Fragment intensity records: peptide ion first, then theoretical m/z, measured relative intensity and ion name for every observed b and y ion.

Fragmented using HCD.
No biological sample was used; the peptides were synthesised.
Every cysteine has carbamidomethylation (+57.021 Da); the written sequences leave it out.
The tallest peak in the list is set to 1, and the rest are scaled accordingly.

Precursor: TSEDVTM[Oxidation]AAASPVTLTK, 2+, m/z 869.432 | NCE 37
147.113:0.15 "y1+"
189.087:0.51 "b2+"
248.160:0.47 "y2+"
318.130:0.11 "b3+"
361.245:0.25 "y3+"
433.157:0.67 "b4+"
462.292:0.62 "y4+"
532.225:0.10 "b5+"
561.361:0.04 "y5+"
633.273:0.03 "b6+"
658.413:1.00 "y6+"
745.445:0.42 "y7+"
780.308:0.02 "b7+"
816.483:0.40 "y8+"
851.345:0.01 "b8+"
887.520:0.41 "y9+"
958.557:0.40 "y10+"
1105.592:0.10 "y11+"
1206.640:0.13 "y12+"
1305.708:0.01 "y13+"

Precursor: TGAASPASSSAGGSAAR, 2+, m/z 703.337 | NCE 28
159.076:0.05 "b2+"
230.114:0.16 "b3+"
301.151:0.12 "b4+"
388.183:0.23 "b5+"
509.749:0.28 "y12++"
518.268:0.05 "y6+"
553.265:0.19 "y13++"
556.273:0.04 "b7+"
589.305:0.06 "y7+"
676.337:0.08 "y8+"
763.369:0.11 "y9+"
817.369:0.04 "b10+"
850.401:0.16 "y10+"
921.438:0.08 "y11+"
1018.491:1.00 "y12+"
1105.523:0.22 "y13+"

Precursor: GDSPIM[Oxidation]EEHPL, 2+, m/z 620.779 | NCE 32
173.056:0.14 "b2+"
229.155:0.73 "y2+"
260.088:0.09 "b3+"
357.140:0.04 "b4+"
366.214:0.15 "y3+"
386.171:0.02 "y6++"
442.713:0.06 "y7++"
470.225:0.03 "b5+"
491.239:1.00 "y8++"
495.256:0.07 "y4+"
534.755:0.27 "y9++"
555.232:0.01 "b10++"
592.269:0.04 "y10++"
617.260:0.02 "b6+"
624.299:0.19 "y5+"
771.334:0.61 "y6+"
884.418:0.27 "y7+"
981.471:0.25 "y8+"
1012.404:0.01 "b9+"
1068.503:0.04 "y9+"